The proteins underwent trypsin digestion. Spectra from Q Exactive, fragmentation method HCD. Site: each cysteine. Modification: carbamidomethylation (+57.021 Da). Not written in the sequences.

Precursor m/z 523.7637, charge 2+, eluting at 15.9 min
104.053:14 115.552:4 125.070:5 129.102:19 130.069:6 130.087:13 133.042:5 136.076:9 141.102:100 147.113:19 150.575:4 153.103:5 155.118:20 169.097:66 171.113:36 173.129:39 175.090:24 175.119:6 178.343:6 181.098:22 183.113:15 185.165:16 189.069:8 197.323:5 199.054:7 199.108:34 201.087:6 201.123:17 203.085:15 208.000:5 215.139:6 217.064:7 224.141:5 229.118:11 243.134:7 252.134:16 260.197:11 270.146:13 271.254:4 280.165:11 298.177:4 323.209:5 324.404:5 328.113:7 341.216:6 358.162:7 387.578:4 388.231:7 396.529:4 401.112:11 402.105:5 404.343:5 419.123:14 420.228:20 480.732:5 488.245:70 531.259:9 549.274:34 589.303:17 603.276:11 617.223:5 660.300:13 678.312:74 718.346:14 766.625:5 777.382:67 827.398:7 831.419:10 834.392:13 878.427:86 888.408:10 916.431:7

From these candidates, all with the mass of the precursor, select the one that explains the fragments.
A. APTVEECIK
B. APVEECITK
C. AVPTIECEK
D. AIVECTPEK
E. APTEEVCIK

A, namely APTVEECIK. The matched b and y ions number 10 for A, 4 for B, 4 for C, 2 for D and 8 for E.

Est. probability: 0.99
Fragment annotation: y_1-H2O (129.102), y_1-NH3 (130.087), C(cam) immonium (133.042), a_2 (141.102), y_1 (147.113), b_2 (169.097), internal-PT-CO (171.113), internal-TV-CO (173.129), internal-PT-H2O (181.098), internal-TV-H2O (183.113), internal-PT (199.108), internal-TV (201.123), internal-VE (229.118), b_3-H2O (252.134), y_2 (260.197), b_3 (270.146), internal-PTV-H2O (280.165), internal-PTV (298.177), internal-VEE (358.162), internal-EEC-H2O (401.112), internal-EEC (419.123), y_3 (420.228), y_8^2 (488.245), y_4-H2O (531.259), y_4 (549.274), y_5-H2O (660.300), y_5 (678.312), y_6 (777.382), y_7 (878.427)